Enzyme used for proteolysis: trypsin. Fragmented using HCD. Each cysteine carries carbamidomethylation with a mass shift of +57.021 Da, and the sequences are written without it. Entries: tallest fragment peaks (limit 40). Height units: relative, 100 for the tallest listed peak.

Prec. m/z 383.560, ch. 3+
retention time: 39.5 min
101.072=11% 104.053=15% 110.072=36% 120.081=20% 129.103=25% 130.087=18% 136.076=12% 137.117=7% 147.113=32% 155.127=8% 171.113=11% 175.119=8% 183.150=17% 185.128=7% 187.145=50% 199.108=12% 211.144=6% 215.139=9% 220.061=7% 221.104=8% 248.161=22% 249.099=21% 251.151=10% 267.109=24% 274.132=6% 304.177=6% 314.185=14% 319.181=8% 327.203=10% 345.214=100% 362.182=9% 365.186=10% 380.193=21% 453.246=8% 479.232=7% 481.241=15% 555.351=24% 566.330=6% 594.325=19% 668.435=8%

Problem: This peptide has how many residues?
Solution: It contains 10 residues.

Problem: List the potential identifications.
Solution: TLEHLPIPTK
Reliability: firm, 99%

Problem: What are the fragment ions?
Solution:
* 110.072 = immonium H
* 129.103 = y1-H2O+
* 130.087 = y1-NH3+
* 147.113 = y1+
* 171.113 = internal PT-CO
* 183.150 = internal LP-CO
* 187.145 = a2+
* 199.108 = internal PT
* 211.144 = internal LP
* 215.139 = b2+
* 248.161 = y2+
* 249.099 = internal EH-H2O
* 251.151 = internal HL
* 267.109 = internal EH
* 327.203 = y3-H2O+
* 345.214 = y3+
* 362.182 = internal LEH-H2O
* 380.193 = internal LEH
* 453.246 = a4+
* 481.241 = b4+
* 555.351 = y5+
* 566.330 = a5+
* 594.325 = b5+
* 668.435 = y6+

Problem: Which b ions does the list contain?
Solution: b2, b4 and b5.

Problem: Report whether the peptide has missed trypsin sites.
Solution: No site was missed.